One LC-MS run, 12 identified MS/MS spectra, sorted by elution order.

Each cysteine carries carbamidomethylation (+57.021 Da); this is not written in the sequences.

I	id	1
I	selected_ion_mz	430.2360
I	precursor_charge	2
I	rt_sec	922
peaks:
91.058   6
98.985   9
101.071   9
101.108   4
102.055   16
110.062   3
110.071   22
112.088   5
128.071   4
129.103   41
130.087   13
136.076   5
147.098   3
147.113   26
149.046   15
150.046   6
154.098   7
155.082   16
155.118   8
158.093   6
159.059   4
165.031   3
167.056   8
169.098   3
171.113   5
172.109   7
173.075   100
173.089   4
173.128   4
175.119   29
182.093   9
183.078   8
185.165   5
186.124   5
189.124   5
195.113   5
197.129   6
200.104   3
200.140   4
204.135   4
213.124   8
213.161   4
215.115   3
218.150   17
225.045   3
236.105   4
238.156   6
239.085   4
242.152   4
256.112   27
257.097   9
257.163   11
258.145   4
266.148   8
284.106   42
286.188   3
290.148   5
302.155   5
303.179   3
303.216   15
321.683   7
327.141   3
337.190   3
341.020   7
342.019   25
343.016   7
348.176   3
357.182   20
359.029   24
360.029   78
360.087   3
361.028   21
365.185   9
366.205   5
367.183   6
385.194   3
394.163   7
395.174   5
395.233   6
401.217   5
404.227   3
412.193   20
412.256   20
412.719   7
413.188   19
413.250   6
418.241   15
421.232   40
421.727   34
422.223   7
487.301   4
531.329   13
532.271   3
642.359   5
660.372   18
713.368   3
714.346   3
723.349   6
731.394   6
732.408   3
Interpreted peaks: y(1) (147.113); y(2) (303.216); y(3) (418.241); y(4) (531.329); y(5) (660.372); y(6) (731.394); y(6)++ (366.205); b(2) (200.104); b(6) (713.368); b(6)++ (357.182); y(1)-H2O (129.103); y(1)-NH3 (130.087); y(2)-NH3 (286.188); y(3)-NH3 (401.217); y(4)-H2O++ (257.163); y(5)-H2O (642.359); y(5)-H2O++ (321.683); b(2)-H2O (182.093); b(2)-NH3 (183.078); b(6)-H2O++ (348.176); a(1) (101.071); a(2) (172.109); prec-H2O++ (421.232); prec-NH3++ (421.727); imm(K) (101.108); imm(E) (102.055); imm(R-NH3) (112.088)
Possible identities: {"QAEIDRK": "secure"}
Modified residues: none
Formula: C35H62N12O13
Calculated mass: 858.4559 Da
Share of listed intensity explained: 31%
Measured neutral mass: 858.457 Da

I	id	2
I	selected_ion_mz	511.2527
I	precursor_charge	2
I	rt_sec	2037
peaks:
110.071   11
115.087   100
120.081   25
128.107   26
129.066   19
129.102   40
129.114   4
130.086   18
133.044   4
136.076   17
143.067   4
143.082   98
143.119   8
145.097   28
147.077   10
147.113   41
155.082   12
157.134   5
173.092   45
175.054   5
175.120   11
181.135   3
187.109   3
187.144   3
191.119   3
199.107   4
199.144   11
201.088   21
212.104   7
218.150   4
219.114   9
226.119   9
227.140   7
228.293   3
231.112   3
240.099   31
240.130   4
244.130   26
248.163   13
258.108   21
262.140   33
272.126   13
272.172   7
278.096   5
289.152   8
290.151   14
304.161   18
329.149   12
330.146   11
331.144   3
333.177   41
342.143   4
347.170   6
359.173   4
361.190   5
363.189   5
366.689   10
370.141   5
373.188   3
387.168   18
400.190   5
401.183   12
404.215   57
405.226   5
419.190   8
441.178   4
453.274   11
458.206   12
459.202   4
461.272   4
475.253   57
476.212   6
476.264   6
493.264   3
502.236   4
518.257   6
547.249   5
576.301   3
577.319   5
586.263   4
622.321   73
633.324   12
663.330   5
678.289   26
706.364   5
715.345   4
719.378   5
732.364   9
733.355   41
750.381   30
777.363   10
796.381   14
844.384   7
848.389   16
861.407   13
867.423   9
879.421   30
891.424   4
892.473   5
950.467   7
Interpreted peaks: y(1) (147.113); y(2) (262.140); y(3) (333.177); y(4) (404.215); y(5) (475.253); y(6) (622.321); y(7) (750.381); y(8) (879.421); y(9) (950.467); b(2) (143.082); b(3) (272.126); b(4) (400.190); b(5) (547.249); y(1)-H2O (129.102); y(1)-NH3 (130.086); y(7)-H2O (732.364); y(7)-NH3 (733.355); y(7)-H2O++ (366.689); y(8)-H2O (861.407); a(2) (115.087); a(3) (244.130); int FA-CO (191.119); int AE (201.088); int FA (219.114); int EQ-H2O (240.099); int EQ (258.108); int FAA (290.151); int AEQ (329.149); int QFA (347.170); int FAAA (361.190); int AEQF (476.212); imm(F) (120.081)
Possible identities: {"AAEQFAAADK": "secure"}
Modified residues: none
Formula: C44H68N12O16
Calculated mass: 1020.4876 Da
Share of listed intensity explained: 61%
Measured neutral mass: 1020.491 Da
Further peaks fit a co-eluting peptide: TAAVCVDER (2+, m/z 510.74): b(2) (173.092); y(1) (175.120); y(2) (304.161); y(3) (419.190); y(4) (518.257); y(5) (678.289); y(6) (777.363); y(7) (848.389)

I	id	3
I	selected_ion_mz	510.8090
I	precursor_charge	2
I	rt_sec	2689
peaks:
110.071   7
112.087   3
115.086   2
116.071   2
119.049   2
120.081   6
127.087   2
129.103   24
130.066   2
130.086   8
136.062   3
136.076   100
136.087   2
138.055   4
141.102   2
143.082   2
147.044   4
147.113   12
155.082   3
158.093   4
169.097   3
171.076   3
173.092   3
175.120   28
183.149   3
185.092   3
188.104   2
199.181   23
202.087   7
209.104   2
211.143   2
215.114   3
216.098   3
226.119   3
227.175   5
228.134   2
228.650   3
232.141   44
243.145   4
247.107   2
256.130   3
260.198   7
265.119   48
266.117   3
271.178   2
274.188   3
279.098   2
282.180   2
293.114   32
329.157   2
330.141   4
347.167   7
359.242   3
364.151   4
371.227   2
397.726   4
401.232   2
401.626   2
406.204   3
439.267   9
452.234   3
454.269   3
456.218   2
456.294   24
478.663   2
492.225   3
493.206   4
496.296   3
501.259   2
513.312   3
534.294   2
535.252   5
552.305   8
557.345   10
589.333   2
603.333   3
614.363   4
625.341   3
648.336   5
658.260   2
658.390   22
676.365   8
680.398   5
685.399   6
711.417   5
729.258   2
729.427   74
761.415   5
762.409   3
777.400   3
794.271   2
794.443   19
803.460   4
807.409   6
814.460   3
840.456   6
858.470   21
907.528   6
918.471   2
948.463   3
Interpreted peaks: y(1) (147.113); y(2) (260.198); y(4) (552.305); y(5) (680.398); y(6) (794.443); y(6)++ (397.726); y(7) (907.528); y(7)++ (454.269); b(2) (227.175); b(6) (761.415); y(1)-H2O (129.103); y(1)-NH3 (130.086); y(3)-H2O (371.227); y(4)-H2O (534.294); b(5)-H2O (614.363); a(2) (199.181); int NKYE (535.252); imm(Y) (136.076)
Possible identities: {"LLNKYELK": "secure"}
Modified residues: none
Formula: C48H81N11O13
Calculated mass: 1019.6015 Da
Share of listed intensity explained: 31%
Measured neutral mass: 1019.603 Da

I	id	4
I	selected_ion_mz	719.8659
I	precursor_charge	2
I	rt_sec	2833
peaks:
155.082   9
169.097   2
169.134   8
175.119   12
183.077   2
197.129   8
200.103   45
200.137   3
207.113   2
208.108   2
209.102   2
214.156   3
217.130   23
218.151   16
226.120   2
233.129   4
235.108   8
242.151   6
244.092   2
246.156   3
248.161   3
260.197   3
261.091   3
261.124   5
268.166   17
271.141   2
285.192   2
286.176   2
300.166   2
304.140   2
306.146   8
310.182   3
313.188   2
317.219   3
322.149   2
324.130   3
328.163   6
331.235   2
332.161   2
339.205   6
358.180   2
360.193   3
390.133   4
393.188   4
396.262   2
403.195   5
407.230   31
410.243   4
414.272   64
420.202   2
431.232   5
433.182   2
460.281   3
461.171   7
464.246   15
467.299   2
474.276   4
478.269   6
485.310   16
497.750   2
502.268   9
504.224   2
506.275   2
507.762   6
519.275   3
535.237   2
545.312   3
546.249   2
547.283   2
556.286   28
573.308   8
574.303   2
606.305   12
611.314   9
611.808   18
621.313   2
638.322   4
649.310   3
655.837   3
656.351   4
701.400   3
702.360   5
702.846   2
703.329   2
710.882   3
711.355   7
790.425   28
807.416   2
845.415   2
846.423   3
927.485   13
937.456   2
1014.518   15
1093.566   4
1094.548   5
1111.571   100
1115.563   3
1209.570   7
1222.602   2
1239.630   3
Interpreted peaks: y(1) (175.119); y(2) (246.156); y(4) (519.275); y(5) (606.305); y(7) (790.425); y(8) (927.485); y(8)++ (464.246); y(9) (1014.518); y(9)++ (507.762); y(10) (1111.571); y(10)++ (556.286); y(11) (1239.630); y(12)++ (655.837); b(3) (200.103); b(4) (328.163); b(7) (649.310); y(6)-NH3 (702.360); y(10)-H2O (1093.566); y(10)-NH3 (1094.548); y(10)-H2O++ (547.283); y(11)-NH3 (1222.602); y(11)-H2O++ (611.314); y(11)-NH3++ (611.808); a(4) (300.166); a(7) (621.313); prec-NH3++ (711.355); int HA (209.102); int QP (226.120); int AAQ (271.141); int PSH-H2O (304.140); int PSH (322.149); int PSHA (393.188); int PSHAL (506.275)
Possible identities: {"GAAQPSHALSCLAR": "secure"}
Modified residues: only the fixed ones
Formula: C59H99N21O19S
Calculated mass: 1437.7147 Da
Share of listed intensity explained: 48%
Measured neutral mass: 1437.717 Da

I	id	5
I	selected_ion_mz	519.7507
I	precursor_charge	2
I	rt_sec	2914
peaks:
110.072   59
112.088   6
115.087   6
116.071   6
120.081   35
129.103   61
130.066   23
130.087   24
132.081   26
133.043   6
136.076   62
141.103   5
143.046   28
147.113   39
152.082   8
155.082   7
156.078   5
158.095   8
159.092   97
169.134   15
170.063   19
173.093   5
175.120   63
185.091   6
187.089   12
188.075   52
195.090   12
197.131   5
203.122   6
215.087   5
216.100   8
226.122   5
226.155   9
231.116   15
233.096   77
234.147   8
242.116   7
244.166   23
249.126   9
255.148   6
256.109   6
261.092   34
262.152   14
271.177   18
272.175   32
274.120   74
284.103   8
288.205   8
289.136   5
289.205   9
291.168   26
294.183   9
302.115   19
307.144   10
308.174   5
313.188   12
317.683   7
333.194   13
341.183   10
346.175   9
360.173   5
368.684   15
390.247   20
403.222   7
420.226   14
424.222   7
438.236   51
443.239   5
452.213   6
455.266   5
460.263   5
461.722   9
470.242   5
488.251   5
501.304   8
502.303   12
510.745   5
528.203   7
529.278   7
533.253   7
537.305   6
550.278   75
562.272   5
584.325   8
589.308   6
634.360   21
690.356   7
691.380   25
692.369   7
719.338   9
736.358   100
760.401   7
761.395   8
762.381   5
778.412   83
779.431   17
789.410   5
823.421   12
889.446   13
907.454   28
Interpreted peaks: y(1) (147.113); y(2) (234.147); y(3) (291.168); y(4) (438.236); y(5) (537.305); y(6) (634.360); y(6)++ (317.683); y(7) (691.380); y(8) (778.412); y(9) (907.454); b(2) (261.092); y(1)-H2O (129.103); y(1)-NH3 (130.087); y(4)-H2O (420.226); y(8)-H2O (760.401); y(9)-H2O (889.446); a(2) (233.096); prec-H2O++ (510.745); int SGP (242.116); int SGPV (341.183); int PVFGS (488.251); imm(F) (120.081)
Possible identities: {"MESGPVFGSK": "secure"}
Modified residues: none
Formula: C45H71N11O15S
Calculated mass: 1037.4852 Da
Share of listed intensity explained: 32%
Measured neutral mass: 1037.487 Da

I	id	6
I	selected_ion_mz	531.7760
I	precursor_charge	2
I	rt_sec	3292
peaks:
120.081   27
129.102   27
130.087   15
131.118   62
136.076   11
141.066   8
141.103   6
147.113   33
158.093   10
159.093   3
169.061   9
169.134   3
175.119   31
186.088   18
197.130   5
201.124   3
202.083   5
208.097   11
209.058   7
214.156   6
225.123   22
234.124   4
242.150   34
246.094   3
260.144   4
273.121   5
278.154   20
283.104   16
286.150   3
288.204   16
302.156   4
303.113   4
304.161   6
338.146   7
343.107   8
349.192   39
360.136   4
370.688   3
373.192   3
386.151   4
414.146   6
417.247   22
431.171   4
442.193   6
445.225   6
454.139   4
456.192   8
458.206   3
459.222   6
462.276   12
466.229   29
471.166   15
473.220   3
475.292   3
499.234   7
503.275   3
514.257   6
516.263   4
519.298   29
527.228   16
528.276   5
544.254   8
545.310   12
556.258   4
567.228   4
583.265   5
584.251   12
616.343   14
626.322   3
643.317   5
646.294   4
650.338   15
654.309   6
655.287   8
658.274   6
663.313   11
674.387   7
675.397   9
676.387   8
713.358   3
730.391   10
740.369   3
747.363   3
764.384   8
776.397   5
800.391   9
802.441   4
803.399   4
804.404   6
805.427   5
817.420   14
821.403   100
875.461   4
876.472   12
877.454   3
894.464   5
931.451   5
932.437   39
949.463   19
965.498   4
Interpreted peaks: y(1) (147.113); y(2) (278.154); y(3) (349.192); y(4) (462.276); y(5) (519.298); y(6) (650.338); y(7) (764.384); y(8) (821.403); y(9) (949.463); b(2) (242.150); b(5) (544.254); y(1)-H2O (129.102); y(1)-NH3 (130.087); y(2)-H2O (260.144); y(9)-NH3 (932.437); b(2)-NH3 (225.123); b(5)-NH3 (527.228); b(6)-H2O (583.265); b(6)-NH3 (584.251); a(2) (214.156); a(5) (516.263); int MGL (302.156); int GNM (303.113); int GNMG (360.136); int MGLA (373.192); int QGNM (431.171)
Possible identities: {"IQGNMGLAMK": "secure"}
Modified residues: none
Formula: C44H79N13O13S2
Calculated mass: 1061.5362 Da
Share of listed intensity explained: 44%
Measured neutral mass: 1061.537 Da

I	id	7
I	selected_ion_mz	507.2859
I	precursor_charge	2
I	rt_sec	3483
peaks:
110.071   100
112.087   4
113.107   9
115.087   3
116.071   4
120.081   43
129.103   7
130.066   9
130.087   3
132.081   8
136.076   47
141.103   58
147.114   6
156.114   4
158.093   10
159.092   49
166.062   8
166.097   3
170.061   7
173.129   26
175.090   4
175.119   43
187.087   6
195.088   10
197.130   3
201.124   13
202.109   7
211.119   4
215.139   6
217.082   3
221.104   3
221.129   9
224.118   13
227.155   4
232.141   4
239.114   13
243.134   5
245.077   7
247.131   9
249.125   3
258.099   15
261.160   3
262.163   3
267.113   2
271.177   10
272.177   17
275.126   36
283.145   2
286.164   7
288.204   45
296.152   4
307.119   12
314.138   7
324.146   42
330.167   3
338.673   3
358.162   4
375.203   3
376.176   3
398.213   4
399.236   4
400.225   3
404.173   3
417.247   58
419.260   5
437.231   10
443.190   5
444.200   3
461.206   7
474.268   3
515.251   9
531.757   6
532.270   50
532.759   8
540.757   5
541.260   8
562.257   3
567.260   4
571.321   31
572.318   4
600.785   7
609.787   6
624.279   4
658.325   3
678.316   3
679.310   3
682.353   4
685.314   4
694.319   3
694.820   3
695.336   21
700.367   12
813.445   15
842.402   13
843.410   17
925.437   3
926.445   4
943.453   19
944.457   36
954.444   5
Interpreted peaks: y(1) (175.119); y(3) (375.203); y(4) (474.268); y(5) (571.321); y(5)++ (286.164); y(6) (700.367); y(7) (813.445); b(2) (201.124); y(1)-NH3 (158.093); y(6)-H2O (682.353); a(2) (173.129); imm(R-NH3) (112.087)
Possible identities: {"SLIEPVAER": "probable"}
Modified residues: none
Formula: C44H76N12O15
Calculated mass: 1012.5553 Da
Share of listed intensity explained: 14%
Measured neutral mass: 1012.557 Da

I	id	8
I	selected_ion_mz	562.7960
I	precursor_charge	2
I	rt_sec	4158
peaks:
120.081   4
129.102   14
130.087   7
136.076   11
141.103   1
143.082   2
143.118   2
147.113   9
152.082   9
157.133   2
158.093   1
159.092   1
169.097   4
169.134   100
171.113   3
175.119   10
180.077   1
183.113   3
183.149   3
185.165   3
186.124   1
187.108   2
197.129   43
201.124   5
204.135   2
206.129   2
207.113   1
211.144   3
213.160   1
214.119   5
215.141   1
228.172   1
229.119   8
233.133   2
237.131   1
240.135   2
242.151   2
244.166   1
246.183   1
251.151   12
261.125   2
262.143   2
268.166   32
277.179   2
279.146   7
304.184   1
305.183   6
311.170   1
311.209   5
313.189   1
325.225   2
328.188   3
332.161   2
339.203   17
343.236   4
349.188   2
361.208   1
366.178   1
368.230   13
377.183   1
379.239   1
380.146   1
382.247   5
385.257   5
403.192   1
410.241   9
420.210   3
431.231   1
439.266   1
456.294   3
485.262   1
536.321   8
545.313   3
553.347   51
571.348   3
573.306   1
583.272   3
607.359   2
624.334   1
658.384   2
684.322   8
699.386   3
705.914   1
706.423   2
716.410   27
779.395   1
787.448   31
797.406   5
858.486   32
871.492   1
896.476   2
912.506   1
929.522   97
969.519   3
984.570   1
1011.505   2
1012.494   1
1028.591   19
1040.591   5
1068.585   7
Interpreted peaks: y(1) (147.113); y(2) (204.135); y(3) (305.183); y(4) (420.210); y(5) (583.272); y(6) (684.322); y(7) (797.406); y(8) (896.476); y(9) (1011.505); b(2) (229.119); b(3) (328.188); y(1)-H2O (129.102); y(1)-NH3 (130.087); y(2)-H2O (186.124); y(2)-NH3 (187.108); y(7)-H2O (779.395); a(2) (201.124); imm(Y) (136.076)
Possible identities: {"LDVLTYDTGK": "probable"}
Modified residues: none
Formula: C50H81N11O18
Calculated mass: 1123.5761 Da
Share of listed intensity explained: 13%
Measured neutral mass: 1123.577 Da

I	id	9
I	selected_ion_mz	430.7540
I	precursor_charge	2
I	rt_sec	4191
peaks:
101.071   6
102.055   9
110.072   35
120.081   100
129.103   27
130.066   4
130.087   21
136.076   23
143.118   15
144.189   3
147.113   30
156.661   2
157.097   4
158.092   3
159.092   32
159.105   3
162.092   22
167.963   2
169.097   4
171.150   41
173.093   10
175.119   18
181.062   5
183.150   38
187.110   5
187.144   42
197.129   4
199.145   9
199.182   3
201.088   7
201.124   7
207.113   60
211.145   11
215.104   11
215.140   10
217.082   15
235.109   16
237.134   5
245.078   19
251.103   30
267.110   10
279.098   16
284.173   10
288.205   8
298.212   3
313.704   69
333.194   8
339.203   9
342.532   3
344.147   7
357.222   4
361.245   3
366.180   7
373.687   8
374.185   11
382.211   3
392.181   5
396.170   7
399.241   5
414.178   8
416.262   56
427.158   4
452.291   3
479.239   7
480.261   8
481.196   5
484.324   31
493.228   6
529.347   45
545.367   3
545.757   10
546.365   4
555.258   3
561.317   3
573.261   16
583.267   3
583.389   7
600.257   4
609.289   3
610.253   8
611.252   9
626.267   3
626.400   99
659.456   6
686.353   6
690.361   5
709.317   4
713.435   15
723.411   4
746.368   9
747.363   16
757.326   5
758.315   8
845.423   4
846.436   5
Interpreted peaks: y(1) (175.119); y(2) (288.205); y(3) (416.262); y(4) (529.347); y(5) (626.400); y(5)++ (313.704); y(6) (713.435); y(6)++ (357.222); b(2) (235.109); y(1)-NH3 (158.092); y(3)-NH3 (399.241); a(2) (207.113); int PIQ (339.203); int PIQL (452.291); imm(Q) (101.071); imm(F) (120.081)
Possible identities: {"FSPIQLR": "secure"}
Modified residues: none
Formula: C40H65N11O10
Calculated mass: 859.4916 Da
Share of listed intensity explained: 38%
Measured neutral mass: 859.493 Da

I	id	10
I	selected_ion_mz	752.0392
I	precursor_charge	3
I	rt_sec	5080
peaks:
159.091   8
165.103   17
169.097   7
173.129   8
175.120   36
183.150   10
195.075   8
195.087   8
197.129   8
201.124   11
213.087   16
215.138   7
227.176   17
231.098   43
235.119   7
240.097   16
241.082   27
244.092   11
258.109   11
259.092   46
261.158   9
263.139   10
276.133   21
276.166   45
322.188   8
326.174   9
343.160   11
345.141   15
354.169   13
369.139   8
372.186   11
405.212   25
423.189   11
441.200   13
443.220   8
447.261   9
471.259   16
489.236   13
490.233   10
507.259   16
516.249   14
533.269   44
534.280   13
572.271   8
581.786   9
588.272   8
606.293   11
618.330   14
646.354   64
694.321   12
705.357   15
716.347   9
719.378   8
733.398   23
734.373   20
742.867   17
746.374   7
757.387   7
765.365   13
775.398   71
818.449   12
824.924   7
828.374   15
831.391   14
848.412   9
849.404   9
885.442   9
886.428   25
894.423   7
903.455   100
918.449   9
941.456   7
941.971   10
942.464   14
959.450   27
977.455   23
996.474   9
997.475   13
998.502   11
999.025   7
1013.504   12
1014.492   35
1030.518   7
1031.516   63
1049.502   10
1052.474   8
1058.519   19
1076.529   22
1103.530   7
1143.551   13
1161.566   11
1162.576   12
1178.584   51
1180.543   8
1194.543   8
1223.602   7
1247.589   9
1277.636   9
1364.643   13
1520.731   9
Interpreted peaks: y(1) (175.120); y(2) (276.166); y(3) (405.212); y(4) (533.269); y(5) (646.354); y(6) (775.398); y(7) (903.455); y(8) (1031.516); y(9) (1178.584); y(10) (1277.636); y(12) (1520.731); y(13)++ (824.924); y(15)++ (941.971); y(16)++ (998.502); b(2) (259.092); b(6) (734.373); b(7) (849.404); b(8) (977.455); b(8)++ (489.236); b(9) (1076.529); b(10) (1223.602); y(6)-H2O (757.387); y(7)-H2O (885.442); y(7)-NH3 (886.428); y(7)-H2O++ (443.220); y(8)-H2O (1013.504); y(8)-NH3 (1014.492); y(8)-H2O++ (507.259); y(9)-NH3 (1161.566); b(2)-H2O (241.082); b(3)-H2O (354.169); b(4)-H2O (441.200); b(5)-H2O (588.272); b(7)-H2O (831.391); b(8)-H2O (959.450); b(9)-H2O (1058.519); a(2) (231.098); prec-NH3+++ (746.374); int LS-CO (173.129); int LS (201.124); int QE-H2O (240.097); int DQ (244.092); int QE (258.109); int FQ (276.133); int DQV (343.160); int KDQ (372.186); int KDQV (471.259); int DQVF (490.233); y(15)++ isotope (942.464); y(9)-NH3 isotope (1162.576)
Possible identities: {"EELSFKDQVFQQELQETR": "secure"}
Modified residues: none
Formula: C98H152N26O35
Calculated mass: 2253.0913 Da
Share of listed intensity explained: 68%
Measured neutral mass: 2253.096 Da

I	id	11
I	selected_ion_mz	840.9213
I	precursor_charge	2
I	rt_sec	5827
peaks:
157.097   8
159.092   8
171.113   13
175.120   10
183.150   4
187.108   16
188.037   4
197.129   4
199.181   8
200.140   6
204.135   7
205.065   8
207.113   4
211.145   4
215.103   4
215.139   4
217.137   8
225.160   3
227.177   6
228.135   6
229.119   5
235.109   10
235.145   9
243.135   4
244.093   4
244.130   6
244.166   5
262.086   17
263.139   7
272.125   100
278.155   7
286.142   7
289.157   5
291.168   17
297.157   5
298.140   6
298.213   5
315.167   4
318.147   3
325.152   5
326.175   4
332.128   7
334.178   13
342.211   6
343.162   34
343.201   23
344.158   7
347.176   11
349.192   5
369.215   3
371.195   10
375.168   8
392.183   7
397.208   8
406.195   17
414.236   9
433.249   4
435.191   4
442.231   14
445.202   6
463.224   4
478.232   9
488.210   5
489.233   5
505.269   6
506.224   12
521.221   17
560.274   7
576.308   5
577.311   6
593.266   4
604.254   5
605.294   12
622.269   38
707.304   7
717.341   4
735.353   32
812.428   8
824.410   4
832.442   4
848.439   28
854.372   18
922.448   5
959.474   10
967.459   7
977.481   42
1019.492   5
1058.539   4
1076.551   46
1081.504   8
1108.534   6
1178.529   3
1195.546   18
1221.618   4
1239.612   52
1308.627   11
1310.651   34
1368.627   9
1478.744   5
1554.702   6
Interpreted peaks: y(2) (204.135); y(3) (291.168); y(4) (406.195); y(5) (521.221); y(6) (622.269); y(7) (735.353); y(8) (848.439); y(9) (977.481); y(10) (1076.551); y(11) (1239.612); y(12) (1310.651); b(2) (157.097); b(3) (272.125); b(4) (371.195); b(5) (442.231); b(6) (605.294); y(2)-NH3 (187.108); y(6)-H2O (604.254); y(7)-H2O (717.341); y(9)-H2O (959.474); y(10)-H2O (1058.539); a(3) (244.130); a(4) (343.201); a(5) (414.236); int VA (171.113); int LT-H2O (197.129); int LL-CO (199.181); int AY-CO (207.113); int DV (215.103); int LT (215.139); int LL (227.177); int VE (229.119); int AY (235.109); int YV-CO (235.145); int EL (243.135); int YV (263.139); int DVA (286.142); int VAY (334.178); int GDVA (343.162); int YVE (392.183); int VAYV (433.249); int AYVE (463.224); int YVEL (505.269)
Possible identities: {"VGDVAYVELLTDDSGK": "secure"}
Modified residues: none
Formula: C73H117N17O28
Calculated mass: 1679.8254 Da
Share of listed intensity explained: 65%
Measured neutral mass: 1679.828 Da
Further peaks fit a co-eluting peptide: GM(+15.99)GLINNIFNDEAMK (2+, m/z 841.90): b(2) (205.065); b(3) (262.086); y(2) (278.155); y(3) (349.192); b(4) (375.168); y(4) (478.232); y(5) (593.266); y(6) (707.304); y(7) (854.372); y(8) (967.459); y(9) (1081.504); y(10) (1195.546); y(11) (1308.627); y(13) (1478.744)

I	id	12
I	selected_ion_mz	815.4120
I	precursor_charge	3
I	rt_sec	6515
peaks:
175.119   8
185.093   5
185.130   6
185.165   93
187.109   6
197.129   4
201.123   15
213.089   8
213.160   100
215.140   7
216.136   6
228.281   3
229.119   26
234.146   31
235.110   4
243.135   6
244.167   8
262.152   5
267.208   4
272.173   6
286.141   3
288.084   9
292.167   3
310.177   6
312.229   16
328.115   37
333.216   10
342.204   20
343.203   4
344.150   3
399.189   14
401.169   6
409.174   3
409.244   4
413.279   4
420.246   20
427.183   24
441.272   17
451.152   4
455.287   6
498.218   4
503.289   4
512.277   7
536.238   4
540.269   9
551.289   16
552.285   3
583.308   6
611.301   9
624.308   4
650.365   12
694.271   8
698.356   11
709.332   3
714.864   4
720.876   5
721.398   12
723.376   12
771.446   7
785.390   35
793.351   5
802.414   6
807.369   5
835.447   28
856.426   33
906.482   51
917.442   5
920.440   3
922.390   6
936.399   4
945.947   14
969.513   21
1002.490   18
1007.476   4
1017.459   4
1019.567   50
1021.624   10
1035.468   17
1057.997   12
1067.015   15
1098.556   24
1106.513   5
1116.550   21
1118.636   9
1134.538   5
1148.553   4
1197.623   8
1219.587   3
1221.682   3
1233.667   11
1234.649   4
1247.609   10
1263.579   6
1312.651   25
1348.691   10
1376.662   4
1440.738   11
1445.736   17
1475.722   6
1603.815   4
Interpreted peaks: y(2) (234.146); y(3) (333.216); y(4) (420.246); y(5) (551.289); y(6) (698.356); y(7) (785.390); y(8) (856.426); y(9) (969.513); y(10) (1098.556); y(11) (1197.623); y(12) (1312.651); y(13) (1440.738); y(13)++ (720.876); y(14) (1603.815); y(14)++ (802.414); y(16)++ (917.442); y(17)++ (945.947); y(18)++ (1002.490); y(19)++ (1067.015); y(20)++ (1116.550); b(2) (213.160); b(3) (312.229); b(4) (441.272); b(11) (1247.609); b(11)++ (624.308); b(13) (1475.722); y(2)-H2O (216.136); y(19)-H2O++ (1057.997); a(2) (185.165); a(4) (413.279); int LA (185.130); int SV (187.109); int VE-CO (201.123); int EL-CO (215.140); int VE (229.119); int SF (235.110); int EL (243.135); int LGD (286.141); int GDD (288.084); int YK (292.167); int LVE (342.204); int LGDD (401.169); int LVEL (455.287)
Possible identities: {"VLVELGDDYKDVELASFMSVSK": "secure"}
Modified residues: none
Formula: C109H174N24O37S
Calculated mass: 2443.2192 Da
Share of listed intensity explained: 58%
Measured neutral mass: 2443.214 Da

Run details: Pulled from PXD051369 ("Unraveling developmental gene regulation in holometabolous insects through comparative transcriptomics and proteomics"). Sampled organism(s): Bombyx mori. Recorded for this sample: material: whole animal; time: pupa, day 3 post-pupation; stage: pupa. enzyme=trypsin. Spectra were acquired by HCD fragmentation; the instrument was Orbitrap Exploris 480.